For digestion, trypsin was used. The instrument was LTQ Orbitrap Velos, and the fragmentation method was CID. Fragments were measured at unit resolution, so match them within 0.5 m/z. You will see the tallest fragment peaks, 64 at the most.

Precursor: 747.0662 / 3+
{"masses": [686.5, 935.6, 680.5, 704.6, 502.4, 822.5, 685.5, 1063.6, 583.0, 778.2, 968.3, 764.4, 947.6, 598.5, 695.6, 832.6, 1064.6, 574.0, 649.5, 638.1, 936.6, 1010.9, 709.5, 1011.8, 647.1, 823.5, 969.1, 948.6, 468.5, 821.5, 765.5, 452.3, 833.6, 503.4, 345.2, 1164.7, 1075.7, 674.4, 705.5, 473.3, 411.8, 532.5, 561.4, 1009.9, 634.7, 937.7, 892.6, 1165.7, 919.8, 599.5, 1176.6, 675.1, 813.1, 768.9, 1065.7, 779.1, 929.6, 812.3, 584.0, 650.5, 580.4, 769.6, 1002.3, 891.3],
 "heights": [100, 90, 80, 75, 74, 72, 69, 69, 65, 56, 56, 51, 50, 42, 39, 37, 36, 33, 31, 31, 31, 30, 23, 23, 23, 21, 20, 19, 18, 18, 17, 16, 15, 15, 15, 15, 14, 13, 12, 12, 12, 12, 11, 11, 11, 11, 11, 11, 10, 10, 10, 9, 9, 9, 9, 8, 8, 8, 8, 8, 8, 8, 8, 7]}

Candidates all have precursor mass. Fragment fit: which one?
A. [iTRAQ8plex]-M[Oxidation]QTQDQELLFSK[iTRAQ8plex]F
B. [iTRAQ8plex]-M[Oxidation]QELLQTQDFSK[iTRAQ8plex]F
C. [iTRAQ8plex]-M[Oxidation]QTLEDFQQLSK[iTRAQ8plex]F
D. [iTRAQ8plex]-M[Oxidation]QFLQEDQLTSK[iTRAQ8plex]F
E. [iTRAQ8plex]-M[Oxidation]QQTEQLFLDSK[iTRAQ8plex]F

B, which is [iTRAQ8plex]-M[Oxidation]QELLQTQDFSK[iTRAQ8plex]F. Matches (b and y ions) = 6 for A, 14 for B, 4 for C, 5 for D and 4 for E.

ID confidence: 0.99
Marked peaks:
- b1, 452.3
- b6^2, 532.5
- b7-18^2, 574.0
- b2, 580.4
- b7^2, 583.0
- y2, 598.5
- y2 M+1, 599.5
- b8-18^2, 638.1
- b8^2, 647.1
- y3, 685.5
- b9-18^2, 695.6
- b9^2, 704.6
- b3 or y9^2, 709.5
- b10^2, 778.2
- b11^2 or y11-18^2, 821.5
- b4, 822.5
- b4 M+1, 823.5
- y4, 832.6
- y4 M+1, 833.6
- y5-18, 929.6
- b5, 935.6
- b5 M+1, 936.6
- y5, 947.6
- y5 M+1, 948.6
- b6, 1063.6
- b6 M+1, 1064.6
- y6, 1075.7
- b7, 1164.7
- b7 M+1, 1165.7
- y7, 1176.6